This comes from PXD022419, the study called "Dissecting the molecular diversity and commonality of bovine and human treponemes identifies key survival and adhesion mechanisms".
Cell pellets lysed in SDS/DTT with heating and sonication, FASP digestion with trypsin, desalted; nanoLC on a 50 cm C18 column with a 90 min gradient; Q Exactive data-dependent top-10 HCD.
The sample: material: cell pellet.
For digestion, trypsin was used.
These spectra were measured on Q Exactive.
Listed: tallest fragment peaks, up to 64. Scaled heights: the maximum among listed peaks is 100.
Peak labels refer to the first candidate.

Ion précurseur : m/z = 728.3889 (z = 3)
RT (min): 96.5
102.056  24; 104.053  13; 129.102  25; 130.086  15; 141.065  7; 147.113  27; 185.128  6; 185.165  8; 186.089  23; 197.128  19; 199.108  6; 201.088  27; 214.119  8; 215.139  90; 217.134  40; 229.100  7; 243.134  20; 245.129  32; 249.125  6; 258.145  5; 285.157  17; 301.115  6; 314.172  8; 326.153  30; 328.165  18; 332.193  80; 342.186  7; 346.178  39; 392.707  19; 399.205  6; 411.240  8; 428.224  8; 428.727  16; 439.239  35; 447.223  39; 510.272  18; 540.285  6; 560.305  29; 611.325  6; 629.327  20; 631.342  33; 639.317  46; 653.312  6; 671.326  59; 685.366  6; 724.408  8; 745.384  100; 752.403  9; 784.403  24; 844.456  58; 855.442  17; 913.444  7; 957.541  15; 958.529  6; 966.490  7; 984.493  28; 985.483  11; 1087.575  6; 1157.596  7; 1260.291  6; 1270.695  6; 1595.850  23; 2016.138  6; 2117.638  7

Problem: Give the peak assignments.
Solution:
| m/z | ion |
|---|---|
| 102.056 | a1 |
| 104.053 | imm(M) |
| 129.102 | y1-H2O |
| 130.086 | y1-NH3 |
| 147.113 | y1 |
| 185.128 | internal LA |
| 186.089 | internal NA |
| 199.108 | internal TP |
| 201.088 | internal AE |
| 214.119 | internal VN |
| 215.139 | a2 |
| 217.134 | internal PF-CO |
| 229.100 | internal PM |
| 243.134 | b2 |
| 245.129 | internal PF |
| 249.125 | internal FT |
| 258.145 | y2-NH3 |
| 285.157 | internal VNA |
| 301.115 | internal DGQ |
| 314.172 | internal LAE |
| 326.153 | internal PPM |
| 328.165 | internal PFT-H2O |
| 332.193 | y3 |
| 342.186 | internal PML |
| 346.178 | internal PFT |
| 439.239 | internal PPML |
| 447.223 | y4 |
| 510.272 | internal PPMLA |
| 540.285 | internal PFTPP |
| 560.305 | y5 |
| 631.342 | y6 |
| 639.317 | internal PPMLAE |
| 671.326 | internal PFTPPM |
| 685.366 | b6 |
| 745.384 | y7 |
| 844.456 | y8 |
| 913.444 | b8 |
| 957.541 | y9 |
| 1270.695 | y12 |
| 1595.850 | y15 |

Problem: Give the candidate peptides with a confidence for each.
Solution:
1. ELPFTPPMLAELVNAIDGQK | firm

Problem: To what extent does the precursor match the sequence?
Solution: Error in ppm: +4.8 (calculated m/z 728.3854).

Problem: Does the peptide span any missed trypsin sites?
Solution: Missed cleavages: none.

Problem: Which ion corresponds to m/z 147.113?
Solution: The signal at m/z 147.113 corresponds to y1, namely the last residue (K), charge 1+.